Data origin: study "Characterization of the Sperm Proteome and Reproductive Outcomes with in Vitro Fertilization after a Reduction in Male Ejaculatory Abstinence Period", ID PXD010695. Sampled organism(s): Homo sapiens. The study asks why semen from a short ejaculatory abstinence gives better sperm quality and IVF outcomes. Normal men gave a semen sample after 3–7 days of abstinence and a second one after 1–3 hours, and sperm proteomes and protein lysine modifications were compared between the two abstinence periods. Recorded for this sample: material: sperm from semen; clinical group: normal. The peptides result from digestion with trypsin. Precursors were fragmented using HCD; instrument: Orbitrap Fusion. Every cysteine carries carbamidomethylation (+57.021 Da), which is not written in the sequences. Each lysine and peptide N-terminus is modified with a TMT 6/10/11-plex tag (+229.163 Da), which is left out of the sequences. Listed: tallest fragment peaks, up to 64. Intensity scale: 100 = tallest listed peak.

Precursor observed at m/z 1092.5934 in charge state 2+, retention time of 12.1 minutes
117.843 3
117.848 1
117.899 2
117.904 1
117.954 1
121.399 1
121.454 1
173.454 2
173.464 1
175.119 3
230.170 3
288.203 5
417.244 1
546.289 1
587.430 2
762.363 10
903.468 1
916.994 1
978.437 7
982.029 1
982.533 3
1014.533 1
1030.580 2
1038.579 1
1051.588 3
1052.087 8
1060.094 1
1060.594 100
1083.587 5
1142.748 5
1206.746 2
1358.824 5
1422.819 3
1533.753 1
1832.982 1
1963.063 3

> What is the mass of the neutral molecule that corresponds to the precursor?
2183.172 Da = 2 × (m/z − 1.00728).

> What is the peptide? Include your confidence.
KM(ox)KDTDSEEEIR
Probability correct: 0.99

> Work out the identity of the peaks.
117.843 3 unassigned
117.848 1 unassigned
117.899 2 unassigned
117.904 1 unassigned
117.954 1 unassigned
121.399 1 unassigned
121.454 1 unassigned
173.454 2 unassigned
173.464 1 unassigned
175.119 3 y1
230.170 3 cleaved tag
288.203 5 y2
417.244 1 y3
546.289 1 y4
587.430 2 b1
762.363 10 y6
903.468 1 unassigned
916.994 1 unassigned
978.437 7 y8
982.029 1 unassigned
982.533 3 unassigned
1014.533 1 unassigned
1030.580 2 unassigned
1038.579 1 unassigned
1051.588 3 unassigned
1052.087 8 unassigned
1060.094 1 unassigned
1060.594 100 parent-CH4SO^2
1083.587 5 parent-H2O^2
1142.748 5 b4-CH4SO
1206.746 2 b4
1358.824 5 b6-CH4SO
1422.819 3 b6
1533.753 1 y11-CH4SO
1832.982 1 b10-CH4SO
1963.063 3 unassigned